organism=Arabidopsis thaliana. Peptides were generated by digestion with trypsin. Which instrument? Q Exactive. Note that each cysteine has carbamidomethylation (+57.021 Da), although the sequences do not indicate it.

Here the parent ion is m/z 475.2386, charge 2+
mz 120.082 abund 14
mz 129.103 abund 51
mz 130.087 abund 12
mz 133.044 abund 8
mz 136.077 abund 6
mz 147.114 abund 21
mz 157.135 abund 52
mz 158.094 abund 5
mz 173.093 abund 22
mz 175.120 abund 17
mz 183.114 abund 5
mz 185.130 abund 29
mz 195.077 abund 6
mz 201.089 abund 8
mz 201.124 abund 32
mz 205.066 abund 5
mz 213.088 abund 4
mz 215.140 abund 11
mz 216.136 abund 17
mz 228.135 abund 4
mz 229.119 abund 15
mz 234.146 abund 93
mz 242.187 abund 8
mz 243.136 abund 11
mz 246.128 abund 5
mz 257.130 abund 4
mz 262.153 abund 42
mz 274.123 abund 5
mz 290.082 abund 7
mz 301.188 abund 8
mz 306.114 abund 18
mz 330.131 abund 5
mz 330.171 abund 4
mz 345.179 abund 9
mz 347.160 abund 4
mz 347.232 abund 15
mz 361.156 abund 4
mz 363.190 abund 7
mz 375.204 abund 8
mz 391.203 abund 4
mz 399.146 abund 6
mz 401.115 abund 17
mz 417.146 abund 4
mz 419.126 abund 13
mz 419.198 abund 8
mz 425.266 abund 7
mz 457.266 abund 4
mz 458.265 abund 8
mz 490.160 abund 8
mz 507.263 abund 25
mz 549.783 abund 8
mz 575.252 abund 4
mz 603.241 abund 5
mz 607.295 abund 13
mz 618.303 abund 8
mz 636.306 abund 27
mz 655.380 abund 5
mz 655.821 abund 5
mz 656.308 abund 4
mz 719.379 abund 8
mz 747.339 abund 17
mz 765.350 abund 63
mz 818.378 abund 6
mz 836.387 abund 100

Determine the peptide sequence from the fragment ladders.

Charge 2+ and m/z 475.2386 put the neutral mass of the precursor at 948.463 Da.

The y series is read from the C-terminus and starts from water plus a proton (19.018):
y1 147.114: +128.096 = K
y2 234.146: +87.032 = S
y3 347.232: +113.086 = L/I
y4 507.263: +160.031 = C(+57.02)
y5 636.306: +129.043 = E
y6 765.350: +129.044 = E
y7 836.387: +71.037 = A
From the end of the y ladder to the whole peptide (MH+): 113.08 = L/I

Spectrum assigned to IAEECLSK (calc. 948.459 Da). The ladders do not distinguish L from I.

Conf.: 0.99
Fragment annotation:
836.387 y7
234.146 y2
765.350 y6
157.135 a2
129.103 y1-18
201.124 int LS
185.130 b2
636.306 y5
507.263 y4
173.093 int AE-28
147.114 y1
216.136 y2-18
747.339 y6-18
401.115 int EEC-18
347.232 y3
419.126 int EEC
130.087 y1-17
490.160 int AEEC
201.089 int AE
133.044 imm. C(cam)
290.082 int EC
818.378 y7-18
330.131 int AEE
246.128 int CL-28
274.123 int CL
183.114 int LS-18
361.156 int CLS